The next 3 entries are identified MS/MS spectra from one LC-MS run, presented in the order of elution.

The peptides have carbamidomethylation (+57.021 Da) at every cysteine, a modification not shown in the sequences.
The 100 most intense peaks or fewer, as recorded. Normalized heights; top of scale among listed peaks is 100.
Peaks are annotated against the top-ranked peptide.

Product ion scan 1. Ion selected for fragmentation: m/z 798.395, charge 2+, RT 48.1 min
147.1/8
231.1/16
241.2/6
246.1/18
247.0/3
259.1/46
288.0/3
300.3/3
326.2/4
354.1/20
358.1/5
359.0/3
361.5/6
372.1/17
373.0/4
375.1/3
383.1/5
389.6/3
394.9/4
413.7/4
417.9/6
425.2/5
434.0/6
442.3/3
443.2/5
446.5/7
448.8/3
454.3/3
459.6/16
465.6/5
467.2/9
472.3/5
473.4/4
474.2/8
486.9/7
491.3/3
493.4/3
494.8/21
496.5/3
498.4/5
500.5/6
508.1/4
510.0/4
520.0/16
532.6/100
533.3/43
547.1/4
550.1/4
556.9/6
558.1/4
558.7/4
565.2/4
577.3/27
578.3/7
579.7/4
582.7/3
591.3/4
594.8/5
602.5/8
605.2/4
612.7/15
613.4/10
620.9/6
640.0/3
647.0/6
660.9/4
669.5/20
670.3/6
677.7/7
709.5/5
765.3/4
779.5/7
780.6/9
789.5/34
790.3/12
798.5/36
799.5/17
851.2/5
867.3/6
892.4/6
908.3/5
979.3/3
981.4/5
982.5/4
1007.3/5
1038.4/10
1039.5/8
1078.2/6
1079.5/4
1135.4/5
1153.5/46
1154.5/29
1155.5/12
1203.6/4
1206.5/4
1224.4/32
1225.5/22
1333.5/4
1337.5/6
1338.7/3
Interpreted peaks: y1 (147.1) | y2 (246.1) | y3 (375.1) | y4 (474.2) | y6 (765.3) | y8 (981.4) | y9 (1038.4) | y9(2+) (520.0) | y10 (1153.5) | y10(2+) (577.3) | y11 (1224.4) | y11(2+) (612.7) | y12 (1337.5) | y12(2+) (669.5) | b2 (259.1) | b3 (372.1) | b4 (443.2) | y3-17 (358.1) | y11-18 (1206.5) | b3-18 (354.1) | b4-18 (425.2) | b12-17 (1333.5) | a2 (231.1) | p-18(2+) (789.5) | b3+i (373.0) | y8+i (982.5) | y9+i (1039.5) | y10+i (1154.5) | y11+i (1225.5) | y12+i (1338.7)
Interpretation: EELAN[Deamidated]GDTYKVEVK
Reliability: 0.95
Other candidates: none close
Species: Filifactor alocis
Precursor neutral mass: 1594.775 Da
Residues the ladder does not order: D7-T8, Y9-K10

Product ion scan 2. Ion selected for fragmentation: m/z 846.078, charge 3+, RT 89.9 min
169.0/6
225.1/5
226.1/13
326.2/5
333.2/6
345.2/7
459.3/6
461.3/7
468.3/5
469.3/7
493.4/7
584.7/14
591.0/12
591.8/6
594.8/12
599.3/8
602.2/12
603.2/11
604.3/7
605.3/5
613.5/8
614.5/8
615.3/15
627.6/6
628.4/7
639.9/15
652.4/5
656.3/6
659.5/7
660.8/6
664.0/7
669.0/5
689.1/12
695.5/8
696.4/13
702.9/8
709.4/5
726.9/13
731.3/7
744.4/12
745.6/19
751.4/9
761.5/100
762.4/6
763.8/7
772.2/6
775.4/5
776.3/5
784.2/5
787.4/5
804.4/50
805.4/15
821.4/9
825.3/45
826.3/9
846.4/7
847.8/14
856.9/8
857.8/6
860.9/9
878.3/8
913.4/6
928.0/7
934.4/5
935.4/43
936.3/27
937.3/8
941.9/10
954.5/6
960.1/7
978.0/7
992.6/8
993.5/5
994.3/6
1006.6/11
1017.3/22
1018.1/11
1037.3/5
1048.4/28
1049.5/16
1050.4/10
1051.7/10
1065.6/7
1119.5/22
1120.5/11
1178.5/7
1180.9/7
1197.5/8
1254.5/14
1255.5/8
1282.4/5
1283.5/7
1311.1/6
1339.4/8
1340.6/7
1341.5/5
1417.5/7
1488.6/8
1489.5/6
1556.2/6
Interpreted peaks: y3 (333.2) | y4 (461.3) | y6(2+) (345.2) | y7 (804.4) | y8 (935.4) | y8(2+) (468.3) | y9 (1048.4) | y10 (1119.5) | y16(2+) (856.9) | b2 (225.1) | b8 (825.3) | b12 (1197.5) | b12(2+) (599.3) | b13 (1254.5) | b14 (1417.5) | b14(2+) (709.4) | b15 (1488.6) | y7-17 (787.4) | y7+i (805.4) | b8+i (826.3) | y8+i (936.3) | y9+i (1049.5) | y10+i (1120.5) | b13+i (1255.5) | b15+i (1489.5)
Interpretation: SHAGFDPLPAGFGYAIMN[Deamidated]DIQSVK
Reliability: 0.98
Other candidates: none close
Species: Filifactor alocis
Precursor neutral mass: 2535.212 Da
Residues the ladder does not order: S1-H2, A3-L8, P9-F12, D19-I20, S22-K24

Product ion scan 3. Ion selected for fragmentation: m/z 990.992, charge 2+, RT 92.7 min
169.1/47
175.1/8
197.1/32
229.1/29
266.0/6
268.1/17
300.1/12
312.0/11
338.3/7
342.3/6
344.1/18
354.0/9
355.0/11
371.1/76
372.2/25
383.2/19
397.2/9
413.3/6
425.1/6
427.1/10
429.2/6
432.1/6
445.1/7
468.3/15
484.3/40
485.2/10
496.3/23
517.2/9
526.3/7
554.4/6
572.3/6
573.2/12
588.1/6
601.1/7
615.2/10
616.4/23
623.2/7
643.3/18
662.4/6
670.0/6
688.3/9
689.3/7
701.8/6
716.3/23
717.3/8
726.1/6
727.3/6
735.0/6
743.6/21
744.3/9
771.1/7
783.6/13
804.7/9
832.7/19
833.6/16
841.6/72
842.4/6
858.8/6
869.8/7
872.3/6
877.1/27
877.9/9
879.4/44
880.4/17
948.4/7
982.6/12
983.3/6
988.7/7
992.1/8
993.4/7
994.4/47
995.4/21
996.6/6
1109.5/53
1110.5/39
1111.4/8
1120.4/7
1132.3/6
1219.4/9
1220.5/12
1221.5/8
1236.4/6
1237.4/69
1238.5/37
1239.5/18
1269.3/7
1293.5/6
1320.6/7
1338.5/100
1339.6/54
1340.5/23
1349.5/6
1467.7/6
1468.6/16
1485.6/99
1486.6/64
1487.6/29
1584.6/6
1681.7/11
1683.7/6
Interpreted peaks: y1 (175.1) | y3 (371.1) | y4 (484.3) | y6 (716.3) | y7 (879.4) | y8 (994.4) | y9 (1109.5) | y10 (1237.4) | y11 (1338.5) | y12 (1485.6) | y13 (1584.6) | y14 (1681.7) | y14(2+) (841.6) | y15(2+) (877.1) | b2 (229.1) | b3 (300.1) | b4 (397.2) | b5 (496.3) | b6 (643.3) | b7 (744.3) | b8 (872.3) | y10-18 (1219.4) | y10-17 (1220.5) | y11-18 (1320.6) | y12-18 (1467.7) | y12-17 (1468.6) | b7-17 (727.3) | b12-17 (1349.5) | y5 or a6 (615.2) | y3+i (372.2) | y4+i (485.2) | y6+i (717.3) | y7+i (880.4) | y8+i (995.4) | y9+i (1110.5) | y10-17+i (1221.5) | y10+i (1238.5) | y11+i (1339.6) | y12+i (1486.6)
Interpretation: LDAPVFTQDN[Deamidated]YTMLPVR
Reliability: 0.90
Other candidates: none close
Species: Filifactor alocis
Precursor neutral mass: 1979.969 Da
Residues the ladder does not order: L1-D2, T12-M13, P15-V16

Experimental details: The origin of the sample is Filifactor alocis. The study compares the whole proteomes of a Filifactor alocis reference strain and nine clinical oral isolates by label-free quantification, in triplicate cultures per strain. Strains carrying the RTX toxin gene ftxA are compared with strains lacking it. Plate-grown cells (FAA, anaerobic, 3 days) suspended in PBS, digested with PreOmics iST kit; nano-LC C18 (EASY-Spray) 110 min gradient, Orbitrap Fusion DDA, HCD ion trap MS/MS; pooled reference sample for Progenesis label-free quantification. Recorded for this sample: material: cells; medium: fastidious anaerobe agar; time: 3 days; extract: tryptic digest (PreOmics iST). The enzyme used for digestion was trypsin. Tandem mass spectra were obtained on Orbitrap Fusion by means of HCD fragmentation. MS2 resolution: low (0.5 m/z tolerance).